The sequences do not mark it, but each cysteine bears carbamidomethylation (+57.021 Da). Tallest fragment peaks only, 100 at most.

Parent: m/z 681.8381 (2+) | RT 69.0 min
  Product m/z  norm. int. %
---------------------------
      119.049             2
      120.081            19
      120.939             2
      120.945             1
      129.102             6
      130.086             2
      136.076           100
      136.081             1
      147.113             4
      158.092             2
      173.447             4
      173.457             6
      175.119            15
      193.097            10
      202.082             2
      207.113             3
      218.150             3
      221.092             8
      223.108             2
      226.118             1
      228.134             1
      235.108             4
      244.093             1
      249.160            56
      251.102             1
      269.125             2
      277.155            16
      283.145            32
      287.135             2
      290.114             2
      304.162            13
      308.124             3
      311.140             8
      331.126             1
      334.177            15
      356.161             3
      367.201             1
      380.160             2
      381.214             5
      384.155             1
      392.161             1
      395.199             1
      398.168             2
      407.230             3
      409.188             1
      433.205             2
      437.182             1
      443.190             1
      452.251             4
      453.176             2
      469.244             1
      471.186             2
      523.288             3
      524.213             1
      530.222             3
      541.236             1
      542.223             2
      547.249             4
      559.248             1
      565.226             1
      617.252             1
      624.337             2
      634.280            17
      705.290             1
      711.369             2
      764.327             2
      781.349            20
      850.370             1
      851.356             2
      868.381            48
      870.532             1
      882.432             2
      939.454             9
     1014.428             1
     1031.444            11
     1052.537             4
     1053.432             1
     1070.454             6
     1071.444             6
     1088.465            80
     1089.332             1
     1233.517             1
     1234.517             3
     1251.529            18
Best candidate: FYLGGNSTAAYAK, probability 99%
Chemical formula: C63H91N15O19 | Theoretical neutral mass: 1361.6616 Da | Precursor mass error: +0.1 ppm | Bond coverage: 10 of 12 | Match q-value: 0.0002 | Protein match: Outer membrane autotransporter barrel domain protein (HMPREF0397_1639, D5REK4) | Organism: Fusobacterium nucleatum | Precursor neutral mass: 1361.662 Da | Order taken from the database: F1-Y2, G5-N6
Fragment matches:
120.081: imm. F
129.102: y1-H2O
130.086: y1-NH3
136.076: imm. Y
147.113: y1
218.150: y2
228.134: int LGG
283.145: a2
304.162: y6-NH3(2+)
311.140: b2
381.214: y3
433.205: y9-NH3(2+)
452.251: y4
523.288: y5
624.337: y6
711.369: y7
882.432: y9
939.454: y10
1052.537: y11
Probably mixed in: IYGYSFSNEER (2+, m/z 682.81): y1 175.119, b2 277.155, b3 334.177, y4 547.249, y5 634.280, y6 781.349, y7 868.381, y8 1031.444, y9 1088.465, y10 1251.529

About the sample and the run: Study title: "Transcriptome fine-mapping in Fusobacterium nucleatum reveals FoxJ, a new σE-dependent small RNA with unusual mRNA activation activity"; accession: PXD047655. The sample was obtained from Fusobacterium nucleatum subsp. nucleatum ATCC 23726. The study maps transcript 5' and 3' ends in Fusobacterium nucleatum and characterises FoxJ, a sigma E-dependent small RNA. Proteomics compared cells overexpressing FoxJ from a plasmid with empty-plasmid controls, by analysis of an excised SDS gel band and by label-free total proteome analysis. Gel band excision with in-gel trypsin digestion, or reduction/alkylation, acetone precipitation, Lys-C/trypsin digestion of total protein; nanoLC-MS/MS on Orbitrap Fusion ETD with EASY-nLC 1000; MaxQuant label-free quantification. Conditions of this sample: strain: ATCC 23726; material: cells; genome: NZ_CP028109.1. Peptides were generated by digestion with trypsin. These are HCD spectra acquired on Orbitrap Fusion.